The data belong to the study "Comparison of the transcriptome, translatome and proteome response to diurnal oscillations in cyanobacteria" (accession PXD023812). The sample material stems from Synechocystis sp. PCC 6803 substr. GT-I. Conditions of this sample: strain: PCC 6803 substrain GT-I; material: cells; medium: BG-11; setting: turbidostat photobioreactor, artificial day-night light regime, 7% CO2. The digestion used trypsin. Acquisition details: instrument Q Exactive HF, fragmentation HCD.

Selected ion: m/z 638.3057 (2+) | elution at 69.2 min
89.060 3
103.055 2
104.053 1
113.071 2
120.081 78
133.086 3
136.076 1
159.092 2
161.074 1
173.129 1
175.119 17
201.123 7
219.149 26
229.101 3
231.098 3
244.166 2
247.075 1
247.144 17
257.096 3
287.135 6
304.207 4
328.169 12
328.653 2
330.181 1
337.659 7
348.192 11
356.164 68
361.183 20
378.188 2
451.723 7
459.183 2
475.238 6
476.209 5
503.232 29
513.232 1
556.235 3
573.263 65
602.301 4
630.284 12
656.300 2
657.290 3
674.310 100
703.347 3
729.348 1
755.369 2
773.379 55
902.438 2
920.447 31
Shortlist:
  C[Pyro-carbamidomethyl]LVFVTPDADR	0.75
  none of these	0.25
Precursor neutral mass: 1274.597 Da
Identified fragments:
674.310 y6
120.081 immonium F
356.164 b3
573.263 y5
773.379 y7
920.447 y8
503.232 b4
219.149 VF-CO internal
361.183 y3
175.119 y1
247.144 VF internal
328.169 a3
348.192 FVT internal
337.659 y6++
201.123 VT internal
451.723 y8-H2O++
287.135 y5++
475.238 a4
476.209 y4
602.301 b5
703.347 b6
556.235 y5-NH3
229.101 a2
257.096 b2
657.290 y6-NH3
755.369 y7-H2O
656.300 y6-H2O
328.653 y6-H2O++
459.183 y4-NH3
378.188 y7-H2O++
902.438 y8-H2O
330.181 FVT-H2O internal
173.129 VT-CO internal